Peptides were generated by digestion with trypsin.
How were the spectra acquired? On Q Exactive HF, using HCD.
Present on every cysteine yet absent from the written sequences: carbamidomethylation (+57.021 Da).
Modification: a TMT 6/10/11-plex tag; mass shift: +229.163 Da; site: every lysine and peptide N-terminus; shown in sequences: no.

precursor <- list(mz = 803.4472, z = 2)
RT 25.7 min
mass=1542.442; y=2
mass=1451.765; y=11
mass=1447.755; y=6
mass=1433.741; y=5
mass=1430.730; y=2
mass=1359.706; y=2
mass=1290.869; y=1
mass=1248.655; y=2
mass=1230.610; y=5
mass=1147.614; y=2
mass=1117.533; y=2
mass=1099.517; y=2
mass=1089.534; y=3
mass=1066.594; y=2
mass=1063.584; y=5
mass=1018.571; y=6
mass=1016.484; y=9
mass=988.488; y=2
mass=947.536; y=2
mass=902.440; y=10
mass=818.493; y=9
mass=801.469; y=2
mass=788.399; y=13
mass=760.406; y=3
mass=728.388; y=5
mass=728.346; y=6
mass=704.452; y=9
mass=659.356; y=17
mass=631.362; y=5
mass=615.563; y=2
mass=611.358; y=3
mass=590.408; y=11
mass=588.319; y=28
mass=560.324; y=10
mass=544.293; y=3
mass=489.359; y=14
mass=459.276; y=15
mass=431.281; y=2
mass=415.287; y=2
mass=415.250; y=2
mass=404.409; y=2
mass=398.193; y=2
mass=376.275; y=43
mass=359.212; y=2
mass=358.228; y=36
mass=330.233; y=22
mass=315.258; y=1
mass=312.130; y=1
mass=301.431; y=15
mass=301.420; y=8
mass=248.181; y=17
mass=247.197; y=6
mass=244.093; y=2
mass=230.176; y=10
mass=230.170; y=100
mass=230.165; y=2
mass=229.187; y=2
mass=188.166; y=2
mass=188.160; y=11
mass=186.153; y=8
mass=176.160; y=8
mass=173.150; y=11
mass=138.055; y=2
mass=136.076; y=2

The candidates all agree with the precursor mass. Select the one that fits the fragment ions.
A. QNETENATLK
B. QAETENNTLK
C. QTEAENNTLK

Candidate C. The b and y ions that match come to 8 for A, 14 for B and 18 for C.

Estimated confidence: firm, 99%
Peak assignments: y1 376.275, y2 489.359, y3 590.408, y4 704.452, y5 818.493, y6 947.536, y7 1018.571, y8 1147.614, y9 1248.655, b1 358.228, b2 459.276, b3 588.319, b4 659.356, b5 788.399, b6 902.440, b7 1016.484, b8 1117.533, b9 1230.610, y5-NH3 801.469, b8-H2O 1099.517, a1 330.233, a2 431.281, a3 560.324, a4 631.362, a5 760.406, a7 988.488, a8 1089.534, int. EN 244.093, whole tag 230.170